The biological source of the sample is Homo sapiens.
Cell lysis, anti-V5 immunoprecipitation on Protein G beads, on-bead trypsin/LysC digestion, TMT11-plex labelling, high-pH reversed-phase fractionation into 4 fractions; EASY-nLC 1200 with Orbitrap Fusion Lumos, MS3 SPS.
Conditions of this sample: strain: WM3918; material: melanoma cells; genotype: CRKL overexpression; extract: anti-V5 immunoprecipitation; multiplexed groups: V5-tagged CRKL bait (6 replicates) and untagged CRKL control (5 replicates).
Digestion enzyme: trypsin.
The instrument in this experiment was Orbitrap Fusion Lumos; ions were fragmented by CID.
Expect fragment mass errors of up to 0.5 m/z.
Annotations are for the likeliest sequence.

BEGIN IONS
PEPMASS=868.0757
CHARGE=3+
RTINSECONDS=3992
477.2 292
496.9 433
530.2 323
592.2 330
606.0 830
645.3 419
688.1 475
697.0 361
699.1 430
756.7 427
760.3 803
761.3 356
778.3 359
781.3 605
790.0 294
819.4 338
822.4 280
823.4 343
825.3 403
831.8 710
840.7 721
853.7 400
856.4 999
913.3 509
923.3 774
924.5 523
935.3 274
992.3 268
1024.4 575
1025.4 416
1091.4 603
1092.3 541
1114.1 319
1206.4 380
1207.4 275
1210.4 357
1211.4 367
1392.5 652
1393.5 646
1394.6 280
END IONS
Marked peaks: 477.2: y2 | 645.3: y4 | 760.3: y5 | 923.3: y6 | 1024.4: y7 | 1210.4: y8 | 699.1: y10++ | 756.7: y11++ | 592.2: b3 | 935.3: b6 | 992.3: b7 | 1091.4: b8 | 1206.4: b9 | 1392.5: b11 | 697.0: b11++ | 790.0: b12++ | 840.7: b13++ | 1114.1: b18++ | 761.3: y5 isotope | 924.5: y6 isotope | 1025.4: y7 isotope | 1207.4: b9 isotope | 1393.5: b11 isotope
Candidate: [TMT6plex]-QYANDNGVDGEWTYDD[Dehydrated]ATK[TMT6plex] (tentative); alternatively [TMT6plex]-QYANDNGVDGEWTYDDAT[Dehydrated]K[TMT6plex] (doubtful); alternatively [TMT6plex]-QYANDNGVDGEWTYD[Dehydrated]DATK[TMT6plex] (doubtful)
Positional isomers that this scan does not fully resolve.
Neutral mass: 2601.205 Da